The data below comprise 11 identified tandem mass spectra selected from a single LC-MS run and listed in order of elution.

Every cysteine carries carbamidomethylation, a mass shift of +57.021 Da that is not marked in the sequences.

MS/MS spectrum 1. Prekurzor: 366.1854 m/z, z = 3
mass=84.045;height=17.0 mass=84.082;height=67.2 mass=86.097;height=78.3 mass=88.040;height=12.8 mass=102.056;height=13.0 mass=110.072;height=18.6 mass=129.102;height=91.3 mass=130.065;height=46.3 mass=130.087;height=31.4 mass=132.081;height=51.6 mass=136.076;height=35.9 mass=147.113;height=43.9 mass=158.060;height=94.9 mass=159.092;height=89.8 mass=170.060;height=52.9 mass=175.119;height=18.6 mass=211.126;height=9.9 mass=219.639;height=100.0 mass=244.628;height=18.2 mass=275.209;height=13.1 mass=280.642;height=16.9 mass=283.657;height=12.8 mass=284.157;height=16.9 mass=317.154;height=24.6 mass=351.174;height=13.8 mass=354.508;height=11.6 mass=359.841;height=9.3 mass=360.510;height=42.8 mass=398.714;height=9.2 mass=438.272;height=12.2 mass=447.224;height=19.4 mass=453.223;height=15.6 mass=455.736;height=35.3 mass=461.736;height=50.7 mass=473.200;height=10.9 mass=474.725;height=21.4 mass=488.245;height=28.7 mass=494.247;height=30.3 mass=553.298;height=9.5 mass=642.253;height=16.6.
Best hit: WNDKDYKK
Conf.: confident
Could also be: none in contention
Monoisotopic mass: 1095.5349 Da
Precursor error: -0.5 ppm
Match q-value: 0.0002
Annotation: {"84.082": "imm K-NH3", "88.040": "imm D", "129.102": "y1-H2O", "130.087": "y1-NH3", "136.076": "imm Y", "147.113": "y1", "159.092": "imm W", "211.126": "y3-NH3(2+)", "219.639": "y3(2+)", "275.209": "y2", "360.510": "prec-NH3(3+)", "398.714": "y6(2+)", "438.272": "y3", "447.224": "y7-NH3(2+)", "455.736": "y7(2+)", "473.200": "internal NDKD", "553.298": "y4", "642.253": "b5-NH3"}

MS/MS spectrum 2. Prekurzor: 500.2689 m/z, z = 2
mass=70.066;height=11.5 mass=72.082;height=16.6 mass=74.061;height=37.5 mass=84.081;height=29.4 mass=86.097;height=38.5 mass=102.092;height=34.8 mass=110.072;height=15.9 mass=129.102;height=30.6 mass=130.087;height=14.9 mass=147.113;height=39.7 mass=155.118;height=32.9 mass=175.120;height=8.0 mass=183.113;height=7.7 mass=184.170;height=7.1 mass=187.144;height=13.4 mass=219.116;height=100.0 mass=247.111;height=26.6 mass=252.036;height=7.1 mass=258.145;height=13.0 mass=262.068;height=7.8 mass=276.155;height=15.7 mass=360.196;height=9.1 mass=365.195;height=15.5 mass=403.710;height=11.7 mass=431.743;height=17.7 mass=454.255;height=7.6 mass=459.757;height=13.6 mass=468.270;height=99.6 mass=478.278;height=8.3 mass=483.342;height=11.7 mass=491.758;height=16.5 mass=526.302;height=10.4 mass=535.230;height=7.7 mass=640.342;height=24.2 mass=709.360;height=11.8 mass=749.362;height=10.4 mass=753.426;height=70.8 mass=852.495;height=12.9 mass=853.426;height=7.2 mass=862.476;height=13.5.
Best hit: M[Oxidation]VINHIEK
Conf.: confident
Could also be: none in contention
Monoisotopic mass: 998.5219 Da
Precursor error: +1.3 ppm
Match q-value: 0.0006
Annotation: {"72.082": "imm V", "84.081": "imm K-NH3", "86.097": "imm L/I", "110.072": "imm H", "129.102": "y1-H2O", "130.087": "y1-NH3", "147.113": "y1", "183.113": "b2-CH4SO", "219.116": "a2", "247.111": "b2", "258.145": "y2-H2O", "276.155": "y2", "360.196": "b3", "365.195": "internal INH", "468.270": "prec-CH4SO(2+)", "478.278": "internal INHI", "491.758": "prec-NH3(2+)", "526.302": "y4", "640.342": "y5", "753.426": "y6", "852.495": "y7", "853.426": "b7"}

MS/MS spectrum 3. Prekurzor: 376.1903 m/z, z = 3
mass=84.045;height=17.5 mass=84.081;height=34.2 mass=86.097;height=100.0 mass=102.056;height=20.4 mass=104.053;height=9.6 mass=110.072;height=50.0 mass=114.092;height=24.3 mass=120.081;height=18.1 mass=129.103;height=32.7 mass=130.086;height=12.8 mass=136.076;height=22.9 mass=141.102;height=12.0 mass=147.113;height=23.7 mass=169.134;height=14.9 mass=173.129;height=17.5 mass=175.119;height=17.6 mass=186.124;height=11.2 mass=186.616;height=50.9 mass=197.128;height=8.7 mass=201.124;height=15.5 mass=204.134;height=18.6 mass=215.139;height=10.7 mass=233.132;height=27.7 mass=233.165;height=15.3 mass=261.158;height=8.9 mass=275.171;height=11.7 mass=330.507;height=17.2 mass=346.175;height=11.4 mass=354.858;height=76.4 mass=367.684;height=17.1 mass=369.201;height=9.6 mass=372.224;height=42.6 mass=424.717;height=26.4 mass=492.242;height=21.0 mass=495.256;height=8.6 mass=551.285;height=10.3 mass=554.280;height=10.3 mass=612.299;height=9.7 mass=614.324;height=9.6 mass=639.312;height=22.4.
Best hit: M[Oxidation]LEVEHPAGK
Conf.: confident
Could also be: none in contention
Monoisotopic mass: 1125.5488 Da
Precursor error: +0.2 ppm
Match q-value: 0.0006
Annotation: {"84.045": "imm E-H2O", "84.081": "imm K-NH3", "86.097": "imm L/I", "102.056": "imm E", "104.053": "imm M", "110.072": "imm H", "129.103": "y1-H2O", "130.086": "y1-NH3", "147.113": "y1", "186.124": "y2-H2O", "186.616": "y4(2+)", "197.128": "b2-CH4SO", "204.134": "y2", "233.132": "a2", "275.171": "y3", "354.858": "prec-CH4SO(3+)", "369.201": "y7(2+)", "372.224": "y4", "424.717": "y8-H2O(2+)", "554.280": "b5-CH4SO"}

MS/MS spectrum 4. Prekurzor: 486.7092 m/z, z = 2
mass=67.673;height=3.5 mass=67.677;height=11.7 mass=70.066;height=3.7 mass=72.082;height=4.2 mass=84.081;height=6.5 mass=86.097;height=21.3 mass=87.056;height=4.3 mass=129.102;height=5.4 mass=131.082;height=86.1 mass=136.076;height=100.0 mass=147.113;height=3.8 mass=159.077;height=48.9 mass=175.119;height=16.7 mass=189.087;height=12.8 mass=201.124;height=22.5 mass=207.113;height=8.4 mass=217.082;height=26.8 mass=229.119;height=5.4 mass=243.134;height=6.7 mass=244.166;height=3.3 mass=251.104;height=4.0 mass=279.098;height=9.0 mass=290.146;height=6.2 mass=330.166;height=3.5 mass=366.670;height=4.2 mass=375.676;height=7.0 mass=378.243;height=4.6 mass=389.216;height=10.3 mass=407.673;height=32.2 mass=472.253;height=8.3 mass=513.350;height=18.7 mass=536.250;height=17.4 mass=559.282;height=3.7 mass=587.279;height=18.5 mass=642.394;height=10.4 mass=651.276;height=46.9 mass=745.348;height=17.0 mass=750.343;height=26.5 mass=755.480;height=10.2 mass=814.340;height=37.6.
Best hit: SAYDM[Oxidation]VDR
Conf.: confident
Could also be: none in contention
Monoisotopic mass: 971.4018 Da
Precursor error: +2.1 ppm
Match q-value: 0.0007
Annotation: {"72.082": "imm V", "131.082": "a2", "136.076": "imm Y", "159.077": "b2", "175.119": "y1", "251.104": "internal YD-CO", "279.098": "internal YD", "290.146": "y2", "375.676": "y6-CH4SO(2+)", "389.216": "y3", "407.673": "y6(2+)", "472.253": "y4-CH4SO", "536.250": "y4", "587.279": "y5-CH4SO", "651.276": "y5", "750.343": "y6-CH4SO", "814.340": "y6"}
Likely co-fragmented peptide: SEIEPLRK [z=2] - y1 147.113, b2 217.082, b3 330.166, y4 513.350, y5 642.394, y6 755.480

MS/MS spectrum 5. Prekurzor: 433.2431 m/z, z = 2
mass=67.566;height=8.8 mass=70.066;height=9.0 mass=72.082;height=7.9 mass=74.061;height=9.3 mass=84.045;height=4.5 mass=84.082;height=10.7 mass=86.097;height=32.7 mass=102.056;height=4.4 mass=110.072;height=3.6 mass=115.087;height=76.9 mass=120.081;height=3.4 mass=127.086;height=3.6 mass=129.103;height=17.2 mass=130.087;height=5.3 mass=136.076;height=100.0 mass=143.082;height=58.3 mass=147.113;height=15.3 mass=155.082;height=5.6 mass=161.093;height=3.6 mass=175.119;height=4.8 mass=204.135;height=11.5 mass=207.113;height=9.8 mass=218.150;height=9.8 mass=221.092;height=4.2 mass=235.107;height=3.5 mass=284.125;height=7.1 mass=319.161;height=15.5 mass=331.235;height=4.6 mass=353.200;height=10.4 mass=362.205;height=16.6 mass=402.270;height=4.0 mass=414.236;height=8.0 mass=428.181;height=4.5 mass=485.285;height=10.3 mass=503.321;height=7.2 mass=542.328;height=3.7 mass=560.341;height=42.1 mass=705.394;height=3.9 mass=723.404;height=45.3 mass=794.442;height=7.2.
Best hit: AAYGTALAK
Conf.: confident
Could also be: none in contention
Monoisotopic mass: 864.4705 Da
Precursor error: +1.3 ppm
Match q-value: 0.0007
Annotation: {"74.061": "imm T", "84.082": "imm K-NH3", "86.097": "imm L/I", "115.087": "a2", "129.103": "y1-H2O", "130.087": "y1-NH3", "136.076": "imm Y", "143.082": "b2", "147.113": "y1", "207.113": "internal AY-CO", "218.150": "y2", "221.092": "internal YG", "235.107": "internal AY", "331.235": "y3", "353.200": "y7-H2O(2+)", "362.205": "y7(2+)", "402.270": "y4", "503.321": "y5", "542.328": "y6-H2O", "560.341": "y6", "705.394": "y7-H2O", "723.404": "y7", "794.442": "y8"}

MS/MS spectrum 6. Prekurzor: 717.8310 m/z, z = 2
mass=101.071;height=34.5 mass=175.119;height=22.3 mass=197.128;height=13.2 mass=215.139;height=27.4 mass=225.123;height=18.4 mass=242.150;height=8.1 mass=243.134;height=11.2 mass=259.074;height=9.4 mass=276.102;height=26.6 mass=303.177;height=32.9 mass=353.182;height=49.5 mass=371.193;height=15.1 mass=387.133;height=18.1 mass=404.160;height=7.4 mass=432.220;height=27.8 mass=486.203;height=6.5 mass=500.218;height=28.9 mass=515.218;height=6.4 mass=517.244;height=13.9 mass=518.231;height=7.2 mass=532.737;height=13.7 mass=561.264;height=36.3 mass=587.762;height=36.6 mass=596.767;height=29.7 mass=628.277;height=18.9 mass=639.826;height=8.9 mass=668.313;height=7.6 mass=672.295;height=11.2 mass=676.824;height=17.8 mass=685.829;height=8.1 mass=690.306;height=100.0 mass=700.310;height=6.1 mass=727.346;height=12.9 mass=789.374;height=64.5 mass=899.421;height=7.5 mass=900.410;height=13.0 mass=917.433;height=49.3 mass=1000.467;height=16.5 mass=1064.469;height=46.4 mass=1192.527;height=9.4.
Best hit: ELQM[Oxidation]QVEEEQR
Conf.: confident
Could also be: none in contention
Monoisotopic mass: 1433.6457 Da
Precursor error: +1.2 ppm
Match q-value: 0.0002
Annotation: {"101.071": "imm Q", "175.119": "y1", "215.139": "a2", "225.123": "b2-H2O", "242.150": "internal LQ", "243.134": "b2", "276.102": "internal QM[Oxidation]", "303.177": "y2", "353.182": "b3-H2O", "371.193": "b3", "404.160": "internal QM[Oxidation]Q", "432.220": "y3", "500.218": "b4-H2O", "517.244": "internal LQM[Oxidation]Q", "518.231": "b4", "532.737": "y8(2+)", "561.264": "y4", "587.762": "y9-H2O(2+)", "596.767": "y9(2+)", "628.277": "b5-H2O", "672.295": "y5-H2O", "685.829": "prec-CH4SO(2+)", "690.306": "y5", "727.346": "b6-H2O", "789.374": "y6", "899.421": "y7-H2O", "900.410": "y7-NH3", "917.433": "y7", "1000.467": "y8-CH4SO", "1064.469": "y8", "1192.527": "y9"}

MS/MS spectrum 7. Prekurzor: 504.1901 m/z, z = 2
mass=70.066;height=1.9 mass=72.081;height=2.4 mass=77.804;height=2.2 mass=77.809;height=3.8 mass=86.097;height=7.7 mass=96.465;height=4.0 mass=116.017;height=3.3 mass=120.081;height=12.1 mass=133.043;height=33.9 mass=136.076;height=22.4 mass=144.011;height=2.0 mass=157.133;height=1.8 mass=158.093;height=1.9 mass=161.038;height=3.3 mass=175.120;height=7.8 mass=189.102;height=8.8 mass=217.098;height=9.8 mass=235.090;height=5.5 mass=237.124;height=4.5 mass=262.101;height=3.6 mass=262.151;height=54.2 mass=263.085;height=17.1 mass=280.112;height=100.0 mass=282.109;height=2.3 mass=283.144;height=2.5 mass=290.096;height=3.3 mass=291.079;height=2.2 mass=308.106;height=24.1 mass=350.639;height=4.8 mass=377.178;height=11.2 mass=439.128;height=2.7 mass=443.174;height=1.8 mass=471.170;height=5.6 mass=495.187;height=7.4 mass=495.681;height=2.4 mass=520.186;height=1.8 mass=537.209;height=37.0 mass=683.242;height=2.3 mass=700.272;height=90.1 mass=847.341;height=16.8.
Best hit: CFYCDSR
Conf.: confident
Could also be: none in contention
Monoisotopic mass: 1006.3637 Da
Precursor error: +1.9 ppm
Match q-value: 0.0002
Annotation: {"120.081": "imm F", "133.043": "a1", "136.076": "imm Y", "158.093": "y1-NH3", "175.120": "y1", "262.151": "y2", "280.112": "a2", "290.096": "b2-H2O", "308.106": "b2", "350.639": "y5(2+)", "377.178": "y3", "439.128": "internal YCD", "443.174": "a3", "471.170": "b3", "495.187": "prec-H2O(2+)", "495.681": "prec-NH3(2+)", "520.186": "y4-NH3", "537.209": "y4", "683.242": "y5-NH3", "700.272": "y5", "847.341": "y6"}

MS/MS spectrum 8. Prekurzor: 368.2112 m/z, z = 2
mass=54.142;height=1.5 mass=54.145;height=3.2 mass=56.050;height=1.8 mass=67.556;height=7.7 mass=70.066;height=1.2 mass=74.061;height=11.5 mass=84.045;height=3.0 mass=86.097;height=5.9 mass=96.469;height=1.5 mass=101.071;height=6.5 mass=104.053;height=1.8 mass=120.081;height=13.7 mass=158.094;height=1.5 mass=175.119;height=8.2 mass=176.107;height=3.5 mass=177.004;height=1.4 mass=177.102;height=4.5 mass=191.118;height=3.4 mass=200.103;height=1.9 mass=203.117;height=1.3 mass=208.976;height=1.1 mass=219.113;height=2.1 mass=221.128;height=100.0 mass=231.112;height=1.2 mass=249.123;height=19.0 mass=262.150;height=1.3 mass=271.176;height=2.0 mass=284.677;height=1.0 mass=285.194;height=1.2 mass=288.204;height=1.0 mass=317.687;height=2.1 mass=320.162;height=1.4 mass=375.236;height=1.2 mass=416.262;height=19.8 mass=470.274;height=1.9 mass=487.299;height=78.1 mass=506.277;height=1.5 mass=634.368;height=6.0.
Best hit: TFAGALR
Conf.: confident
Could also be: none in contention
Monoisotopic mass: 734.4075 Da
Precursor error: +0.4 ppm
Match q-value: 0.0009
Annotation: {"74.061": "a1", "86.097": "imm L/I", "120.081": "imm F", "158.094": "y1-NH3", "175.119": "y1", "191.118": "internal FA-CO", "200.103": "internal AGA", "219.113": "internal FA", "221.128": "a2", "231.112": "b2-H2O", "249.123": "b2", "271.176": "y2-NH3", "288.204": "y2", "317.687": "y6(2+)", "320.162": "b3", "416.262": "y4", "470.274": "y5-NH3", "487.299": "y5", "634.368": "y6"}

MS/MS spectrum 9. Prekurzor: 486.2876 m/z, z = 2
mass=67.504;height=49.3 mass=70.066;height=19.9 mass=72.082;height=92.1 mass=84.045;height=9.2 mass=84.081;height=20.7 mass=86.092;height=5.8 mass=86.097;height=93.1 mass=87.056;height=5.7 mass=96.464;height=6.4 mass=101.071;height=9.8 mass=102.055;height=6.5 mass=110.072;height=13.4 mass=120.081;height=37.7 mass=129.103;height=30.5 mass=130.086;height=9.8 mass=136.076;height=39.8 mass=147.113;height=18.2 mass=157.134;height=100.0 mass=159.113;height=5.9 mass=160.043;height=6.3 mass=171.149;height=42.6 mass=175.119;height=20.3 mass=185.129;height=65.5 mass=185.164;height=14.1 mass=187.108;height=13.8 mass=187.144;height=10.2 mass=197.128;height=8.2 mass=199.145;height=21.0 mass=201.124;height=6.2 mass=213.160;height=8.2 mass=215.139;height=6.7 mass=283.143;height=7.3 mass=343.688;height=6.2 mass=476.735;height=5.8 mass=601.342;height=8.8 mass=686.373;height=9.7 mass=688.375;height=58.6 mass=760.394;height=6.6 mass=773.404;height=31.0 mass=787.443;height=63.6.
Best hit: AIVSNQLAR
Conf.: fairly confident
Could also be: none in contention
Monoisotopic mass: 970.5560 Da
Precursor error: +4.8 ppm
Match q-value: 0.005
Annotation: {"72.082": "imm V", "84.045": "imm Q-NH3", "86.097": "imm L/I", "87.056": "imm N", "101.071": "imm Q", "157.134": "a2", "159.113": "internal VS-CO", "175.119": "y1", "185.129": "b2", "185.164": "internal IV-CO", "187.108": "internal VS", "213.160": "internal IV", "601.342": "y5", "688.375": "y6", "787.443": "y7"}

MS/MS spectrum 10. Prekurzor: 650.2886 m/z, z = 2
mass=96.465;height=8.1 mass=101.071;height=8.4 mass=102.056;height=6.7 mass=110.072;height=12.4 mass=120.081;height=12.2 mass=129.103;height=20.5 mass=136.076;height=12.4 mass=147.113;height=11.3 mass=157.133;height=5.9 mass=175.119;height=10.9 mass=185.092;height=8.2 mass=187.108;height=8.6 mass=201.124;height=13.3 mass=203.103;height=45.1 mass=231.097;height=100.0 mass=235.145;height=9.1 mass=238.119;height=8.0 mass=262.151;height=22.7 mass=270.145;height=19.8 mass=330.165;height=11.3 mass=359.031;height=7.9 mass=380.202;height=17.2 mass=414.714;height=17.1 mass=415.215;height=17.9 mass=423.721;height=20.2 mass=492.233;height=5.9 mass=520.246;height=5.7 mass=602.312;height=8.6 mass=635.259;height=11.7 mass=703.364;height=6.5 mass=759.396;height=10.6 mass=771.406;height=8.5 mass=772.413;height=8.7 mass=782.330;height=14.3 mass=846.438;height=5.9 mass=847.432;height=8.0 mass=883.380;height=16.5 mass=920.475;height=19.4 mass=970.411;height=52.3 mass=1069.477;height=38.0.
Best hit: TEVSTFDEESR
Conf.: confident
Could also be: none in contention
Monoisotopic mass: 1298.5626 Da
Precursor error: +0.0 ppm
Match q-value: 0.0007
Annotation: {"102.056": "imm E", "120.081": "imm F", "175.119": "y1", "187.108": "internal VS", "203.103": "a2", "231.097": "b2", "262.151": "y2", "330.165": "b3", "635.259": "y5", "782.330": "y6", "883.380": "y7", "970.411": "y8", "1069.477": "y9"}

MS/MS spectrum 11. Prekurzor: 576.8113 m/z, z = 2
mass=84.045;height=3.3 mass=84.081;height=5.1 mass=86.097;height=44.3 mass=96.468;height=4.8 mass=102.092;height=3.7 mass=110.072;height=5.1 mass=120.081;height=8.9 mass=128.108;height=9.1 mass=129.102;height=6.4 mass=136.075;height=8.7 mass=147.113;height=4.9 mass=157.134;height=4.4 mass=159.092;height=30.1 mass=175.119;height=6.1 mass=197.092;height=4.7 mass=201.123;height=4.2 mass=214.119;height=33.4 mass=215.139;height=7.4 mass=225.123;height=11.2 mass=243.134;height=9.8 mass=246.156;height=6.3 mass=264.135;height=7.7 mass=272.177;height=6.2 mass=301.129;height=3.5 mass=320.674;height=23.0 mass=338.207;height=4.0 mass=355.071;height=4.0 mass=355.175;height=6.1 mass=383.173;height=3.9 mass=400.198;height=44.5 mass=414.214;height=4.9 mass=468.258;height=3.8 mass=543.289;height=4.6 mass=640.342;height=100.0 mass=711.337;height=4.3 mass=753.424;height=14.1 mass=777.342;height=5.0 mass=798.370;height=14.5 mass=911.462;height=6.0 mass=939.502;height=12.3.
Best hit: VNWLPPAEAR
Conf.: confident
Could also be: none in contention
Monoisotopic mass: 1151.6087 Da
Precursor error: -0.6 ppm
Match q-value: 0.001
Annotation: {"84.045": "imm E-H2O", "86.097": "imm L/I", "159.092": "imm W", "175.119": "y1", "197.092": "b2-NH3", "214.119": "b2", "246.156": "y2", "301.129": "internal NW", "320.674": "y6(2+)", "383.173": "b3-NH3", "400.198": "b3", "414.214": "internal NWL", "543.289": "y5", "640.342": "y6", "753.424": "y7", "939.502": "y8"}

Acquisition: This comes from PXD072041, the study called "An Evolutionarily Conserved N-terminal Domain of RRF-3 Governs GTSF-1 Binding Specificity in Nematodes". Organisms in this study: Caenorhabditis briggsae and Pristionchus pacificus. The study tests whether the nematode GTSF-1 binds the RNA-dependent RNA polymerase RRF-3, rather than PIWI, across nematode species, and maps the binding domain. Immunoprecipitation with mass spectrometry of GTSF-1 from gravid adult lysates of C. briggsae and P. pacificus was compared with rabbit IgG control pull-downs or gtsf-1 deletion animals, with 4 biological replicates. Recorded for this sample: material: whole animals (gravid adults); genotype: wild type; treatment: IgG control (rabbit IgG); time: adult; extract: immunoprecipitation. Proteins were subjected to digestion with trypsin. For these measurements the instrument was Q Exactive Plus and fragmentation was done by HCD.